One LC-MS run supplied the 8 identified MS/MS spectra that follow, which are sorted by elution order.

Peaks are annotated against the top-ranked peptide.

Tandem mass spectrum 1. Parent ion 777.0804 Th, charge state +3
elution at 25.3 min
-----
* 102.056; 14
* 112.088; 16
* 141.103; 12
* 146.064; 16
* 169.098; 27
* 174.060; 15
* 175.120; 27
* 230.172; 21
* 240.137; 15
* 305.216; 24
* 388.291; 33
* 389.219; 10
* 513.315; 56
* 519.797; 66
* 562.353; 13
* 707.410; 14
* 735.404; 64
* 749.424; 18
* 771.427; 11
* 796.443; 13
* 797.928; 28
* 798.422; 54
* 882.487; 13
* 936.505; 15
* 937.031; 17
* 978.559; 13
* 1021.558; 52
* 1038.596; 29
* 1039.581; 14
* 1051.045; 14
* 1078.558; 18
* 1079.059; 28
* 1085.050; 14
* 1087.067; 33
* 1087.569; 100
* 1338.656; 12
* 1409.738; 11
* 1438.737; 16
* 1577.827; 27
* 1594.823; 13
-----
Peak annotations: 102.06 is imm. E | 112.09 is imm. R-NH3 | 141.10 is int PA-CO | 146.06 is a1 | 169.10 is int PA | 174.06 is b1 | 175.12 is y1 | 240.14 is int PAA | 305.22 is intact tag | 513.32 is y5 | 519.80 is y10++ | 562.35 is int EK[+304.2071] | 707.41 is a3 | 735.40 is b3 | 796.44 is y8-NH3 | 797.93 is y16++ | 1021.56 is y10-NH3 | 1038.60 is y10 | 1338.66 is y13-NH3 | 1409.74 is y14-NH3 | 1577.83 is y16-NH3 | 1594.82 is y16
Match: [+42.0106]-MEK[+304.2071]PAASTEPQGSRPALGR
Chance of being right: 0.90
Theoretical neutral mass: 2328.2181 Da
Share of listed intensity explained: 56%

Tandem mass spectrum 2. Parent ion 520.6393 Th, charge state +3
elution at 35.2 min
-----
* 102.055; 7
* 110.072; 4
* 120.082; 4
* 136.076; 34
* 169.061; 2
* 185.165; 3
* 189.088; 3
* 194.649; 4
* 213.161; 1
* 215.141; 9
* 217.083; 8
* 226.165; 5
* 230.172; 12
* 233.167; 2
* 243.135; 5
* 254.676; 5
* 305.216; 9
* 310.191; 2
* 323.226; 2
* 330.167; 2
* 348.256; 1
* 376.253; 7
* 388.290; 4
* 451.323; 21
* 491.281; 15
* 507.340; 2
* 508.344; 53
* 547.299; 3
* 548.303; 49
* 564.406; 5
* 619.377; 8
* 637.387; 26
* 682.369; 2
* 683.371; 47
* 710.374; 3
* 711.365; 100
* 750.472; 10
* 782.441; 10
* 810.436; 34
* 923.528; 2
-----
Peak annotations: 102.06 is imm. E | 136.08 is imm. Y | 185.17 is int VL-CO | 213.16 is int VL | 215.14 is int LE-CO | 226.17 is y1++ | 243.14 is int LE | 254.68 is y2++ | 305.22 is intact tag | 310.19 is y3-H2O++ | 348.26 is a1 | 376.25 is b1 | 451.32 is y1 | 491.28 is b2 | 508.34 is y2 | 548.30 is b3 | 619.38 is y3-H2O | 637.39 is y3 | 683.37 is a4 | 711.37 is b4 | 750.47 is y4 | 782.44 is a5 | 810.44 is b5 | 923.53 is b6
Match: [+304.2071]-ADGYVLEGK[+304.2071]
Chance of being right: 0.99
Theoretical neutral mass: 1558.8852 Da
Share of listed intensity explained: 88%

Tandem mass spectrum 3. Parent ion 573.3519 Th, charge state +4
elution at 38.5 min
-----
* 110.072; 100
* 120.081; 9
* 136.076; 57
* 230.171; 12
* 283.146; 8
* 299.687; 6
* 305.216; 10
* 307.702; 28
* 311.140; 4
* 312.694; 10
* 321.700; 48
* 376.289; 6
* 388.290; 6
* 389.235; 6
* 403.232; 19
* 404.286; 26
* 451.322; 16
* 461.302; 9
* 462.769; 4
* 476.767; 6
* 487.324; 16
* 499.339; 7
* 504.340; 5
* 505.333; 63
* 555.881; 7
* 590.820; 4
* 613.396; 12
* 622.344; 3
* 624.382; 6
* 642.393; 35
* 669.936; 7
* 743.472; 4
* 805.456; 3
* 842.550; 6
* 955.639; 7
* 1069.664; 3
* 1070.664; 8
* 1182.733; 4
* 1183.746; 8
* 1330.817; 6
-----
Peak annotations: 110.07 is imm. H | 120.08 is imm. F | 136.08 is imm. Y | 283.15 is int YF-CO | 305.22 is intact tag | 311.14 is int YF | 312.69 is b3-H2O++ | 321.70 is b3++ | 376.29 is a1 | 403.23 is b4++ | 404.29 is b1 | 451.32 is y1 | 476.77 is b5++ | 487.32 is b2-H2O | 499.34 is y3++ | 505.33 is b2 | 555.88 is y4++ | 590.82 is b7++ | 613.40 is y5++ | 624.38 is b3-H2O | 642.39 is b3 | 669.94 is y6++ | 743.47 is y7++ | 805.46 is b4
Match: [+304.2071]-VTHYFIDLNK[+304.2071]K[+304.2071]
Chance of being right: 0.99
Theoretical neutral mass: 2289.3667 Da
Share of listed intensity explained: 80%

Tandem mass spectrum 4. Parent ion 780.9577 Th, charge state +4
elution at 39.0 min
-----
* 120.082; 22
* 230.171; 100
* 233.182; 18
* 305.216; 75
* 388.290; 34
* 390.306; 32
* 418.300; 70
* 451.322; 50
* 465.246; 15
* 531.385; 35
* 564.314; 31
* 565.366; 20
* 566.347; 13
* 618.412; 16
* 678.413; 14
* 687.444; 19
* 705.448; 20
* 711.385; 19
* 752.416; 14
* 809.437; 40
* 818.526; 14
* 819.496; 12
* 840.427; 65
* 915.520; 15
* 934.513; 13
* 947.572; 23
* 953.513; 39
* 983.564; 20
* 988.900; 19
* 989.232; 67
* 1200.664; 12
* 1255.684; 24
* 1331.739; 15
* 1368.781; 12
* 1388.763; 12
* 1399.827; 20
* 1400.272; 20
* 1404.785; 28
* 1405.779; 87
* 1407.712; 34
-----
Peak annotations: 305.22 is intact tag | 390.31 is a1 | 418.30 is b1 | 451.32 is y1 | 531.39 is b2 | 566.35 is y2 | 618.41 is b3 | 687.44 is b4-H2O | 705.45 is b4 | 752.42 is y4 | 809.44 is y5 | 818.53 is b5 | 947.57 is b6
Match: [+304.2071]-IISSIEQK[+304.2071]EENK[+304.2071]GGEDK[+304.2071]
Chance of being right: 0.99
Theoretical neutral mass: 3119.7820 Da
Share of listed intensity explained: 35%

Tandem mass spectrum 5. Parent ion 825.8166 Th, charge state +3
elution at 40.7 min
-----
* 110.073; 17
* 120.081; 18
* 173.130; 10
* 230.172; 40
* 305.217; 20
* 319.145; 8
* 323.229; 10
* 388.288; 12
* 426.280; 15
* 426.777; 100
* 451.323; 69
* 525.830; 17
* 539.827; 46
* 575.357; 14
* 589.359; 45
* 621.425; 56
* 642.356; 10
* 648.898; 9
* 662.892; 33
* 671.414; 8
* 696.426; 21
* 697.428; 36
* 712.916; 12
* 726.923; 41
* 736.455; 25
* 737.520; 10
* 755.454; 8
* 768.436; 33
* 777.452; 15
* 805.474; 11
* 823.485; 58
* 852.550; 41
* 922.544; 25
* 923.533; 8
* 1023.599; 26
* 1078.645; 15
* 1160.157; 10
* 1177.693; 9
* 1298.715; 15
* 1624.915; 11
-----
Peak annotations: 120.08 is imm. F | 305.22 is intact tag | 426.78 is b2++ | 451.32 is y1 | 539.83 is b4++ | 589.36 is b5++ | 621.43 is y3 | 662.89 is b6++ | 726.92 is b7++ | 736.46 is y4 | 737.52 is b1 | 768.44 is b8-H2O++ | 777.45 is b8++ | 805.47 is y5-H2O | 823.49 is y5 | 852.55 is b2 | 922.54 is y6 | 1023.60 is y7 | 1078.65 is b4 | 1177.69 is b5 | 1298.72 is y9
Match: [+304.2071]-K[+304.2071]DPEVFQTVSDGLK[+304.2071]
Chance of being right: 0.99
Theoretical neutral mass: 2474.4202 Da
Share of listed intensity explained: 72%

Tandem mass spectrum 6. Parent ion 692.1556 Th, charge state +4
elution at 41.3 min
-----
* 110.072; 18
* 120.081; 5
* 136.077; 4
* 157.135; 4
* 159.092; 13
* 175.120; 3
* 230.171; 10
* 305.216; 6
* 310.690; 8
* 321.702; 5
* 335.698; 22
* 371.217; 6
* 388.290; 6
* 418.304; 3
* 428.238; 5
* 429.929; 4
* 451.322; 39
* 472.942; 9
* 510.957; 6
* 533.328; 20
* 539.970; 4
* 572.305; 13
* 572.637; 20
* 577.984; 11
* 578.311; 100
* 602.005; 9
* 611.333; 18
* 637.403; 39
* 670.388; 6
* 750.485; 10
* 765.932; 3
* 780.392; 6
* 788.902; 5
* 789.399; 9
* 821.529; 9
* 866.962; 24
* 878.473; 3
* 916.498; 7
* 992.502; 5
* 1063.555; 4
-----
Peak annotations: 110.07 is imm. H | 159.09 is imm. W | 305.22 is intact tag | 310.69 is y2-NH3++ | 335.70 is b3++ | 371.22 is b4++ | 418.30 is b1 | 428.24 is b5++ | 429.93 is b6+++ | 451.32 is y1 | 472.94 is b7+++ | 510.96 is b8+++ | 533.33 is b2 | 539.97 is b9+++ | 578.31 is b10+++ | 611.33 is b11+++ | 637.40 is y2 | 670.39 is b3 | 750.49 is y3 | 765.93 is b8++ | 821.53 is y4 | 866.96 is b10++ | 916.50 is b11++
Match: [+304.2071]-LDHANK[+304.2071]ENSDVIALWK[+304.2071]
Chance of being right: 0.99
Theoretical neutral mass: 2764.5693 Da
Share of listed intensity explained: 76%

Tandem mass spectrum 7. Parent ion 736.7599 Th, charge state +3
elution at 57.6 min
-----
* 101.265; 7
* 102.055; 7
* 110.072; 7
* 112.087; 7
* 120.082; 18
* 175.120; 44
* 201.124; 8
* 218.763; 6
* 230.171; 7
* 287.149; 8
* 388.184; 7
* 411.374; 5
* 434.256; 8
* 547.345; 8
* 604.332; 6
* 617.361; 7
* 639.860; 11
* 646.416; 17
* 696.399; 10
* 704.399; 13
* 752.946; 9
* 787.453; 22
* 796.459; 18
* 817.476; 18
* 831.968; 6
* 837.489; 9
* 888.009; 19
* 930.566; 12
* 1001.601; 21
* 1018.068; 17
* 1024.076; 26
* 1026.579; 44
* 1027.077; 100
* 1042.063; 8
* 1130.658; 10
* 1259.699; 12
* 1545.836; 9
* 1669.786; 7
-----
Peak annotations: 102.06 is imm. E | 112.09 is imm. R-NH3 | 120.08 is imm. F | 175.12 is y1 | 201.12 is int LS | 388.18 is y3-NH3 | 434.26 is b1 | 547.35 is b2 | 604.33 is b7++ | 617.36 is y5 | 639.86 is b8++ | 646.42 is b3 | 696.40 is b9++ | 704.40 is y6 | 752.95 is b10++ | 787.45 is b11-H2O++ | 796.46 is b11++ | 817.48 is y7 | 837.49 is b12-NH3++ | 888.01 is y15++ | 930.57 is y8 | 1001.60 is y9 | 1130.66 is y10 | 1259.70 is y11 | 1545.84 is y13-NH3
Match: [+304.2071]-ELVFREEALLSVLTER
Chance of being right: 0.99
Theoretical neutral mass: 2207.2486 Da
Share of listed intensity explained: 57%

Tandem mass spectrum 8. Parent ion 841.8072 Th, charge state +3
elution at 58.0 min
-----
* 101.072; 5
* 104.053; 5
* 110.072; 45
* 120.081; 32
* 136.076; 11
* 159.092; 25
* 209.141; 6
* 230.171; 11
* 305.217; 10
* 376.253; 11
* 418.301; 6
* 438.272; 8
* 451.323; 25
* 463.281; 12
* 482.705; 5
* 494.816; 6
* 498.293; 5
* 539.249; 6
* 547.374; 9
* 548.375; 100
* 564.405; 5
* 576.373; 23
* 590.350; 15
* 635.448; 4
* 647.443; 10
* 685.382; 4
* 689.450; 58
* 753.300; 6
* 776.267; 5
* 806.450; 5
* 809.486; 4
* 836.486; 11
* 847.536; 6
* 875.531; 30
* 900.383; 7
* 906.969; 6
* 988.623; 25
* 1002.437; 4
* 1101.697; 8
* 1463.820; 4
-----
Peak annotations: 110.07 is imm. H | 136.08 is imm. Y | 159.09 is imm. W | 305.22 is intact tag | 376.25 is b1 | 451.32 is y1 | 463.28 is b2 | 548.38 is y2 | 576.37 is b3 | 647.44 is y3 | 689.45 is b4 | 847.54 is a5 | 875.53 is b5 | 988.62 is b6 | 1101.70 is b7
Match: [+304.2071]-ASILWLIGEYC[+57.0215]EHVPK[+304.2071]
Chance of being right: 0.99
Theoretical neutral mass: 2522.3852 Da
Share of listed intensity explained: 68%

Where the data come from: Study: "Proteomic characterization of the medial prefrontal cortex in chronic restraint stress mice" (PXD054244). Taxon: Mus musculus. Experimental condition: material: medial prefrontal cortex. For digestion, trypsin was used. Instrument | Orbitrap Fusion Lumos.